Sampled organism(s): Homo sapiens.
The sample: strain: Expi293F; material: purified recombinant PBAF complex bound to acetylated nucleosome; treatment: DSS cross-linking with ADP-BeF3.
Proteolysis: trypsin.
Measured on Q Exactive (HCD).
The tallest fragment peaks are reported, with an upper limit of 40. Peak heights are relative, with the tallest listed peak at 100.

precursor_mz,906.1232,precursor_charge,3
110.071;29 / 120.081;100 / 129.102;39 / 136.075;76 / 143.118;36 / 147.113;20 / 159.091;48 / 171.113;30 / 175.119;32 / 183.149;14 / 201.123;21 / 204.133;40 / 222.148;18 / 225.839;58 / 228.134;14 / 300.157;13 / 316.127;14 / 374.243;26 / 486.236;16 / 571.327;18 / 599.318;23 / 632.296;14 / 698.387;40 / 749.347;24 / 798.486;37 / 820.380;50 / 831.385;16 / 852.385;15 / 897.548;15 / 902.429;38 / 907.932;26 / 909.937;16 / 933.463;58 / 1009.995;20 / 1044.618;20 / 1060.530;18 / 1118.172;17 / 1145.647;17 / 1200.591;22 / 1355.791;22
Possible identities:
1. GLEWLVSLYNNNLN(-nh3)GILADEMGLGK, favoured
Neutral mass: 2715.348 Da
Peaks accounted for:
110.071;29 (?) / 120.081;100 (?) / 129.102;39 (y1-H2O) / 136.075;76 (imm(Y)) / 143.118;36 (a2) / 147.113;20 (y1) / 159.091;48 (imm(W)) / 171.113;30 (b2) / 175.119;32 (?) / 183.149;14 (?) / 201.123;21 (int(SL)) / 204.133;40 (y2) / 222.148;18 (?) / 225.839;58 (?) / 228.134;14 (int(NL)) / 300.157;13 (b3) / 316.127;14 (int(EW)) / 374.243;26 (y4) / 486.236;16 (b4) / 571.327;18 (a5) / 599.318;23 (b5) / 632.296;14 (?) / 698.387;40 (b6) / 749.347;24 (y7) / 798.486;37 (?) / 820.380;50 (y8) / 831.385;16 (?) / 852.385;15 (?) / 897.548;15 (?) / 902.429;38 (?) / 907.932;26 (?) / 909.937;16 (y17^2+) / 933.463;58 (y9) / 1009.995;20 (y19^2+) / 1044.618;20 (?) / 1060.530;18 (?) / 1118.172;17 (?) / 1145.647;17 (?) / 1200.591;22 (y12) / 1355.791;22 (?)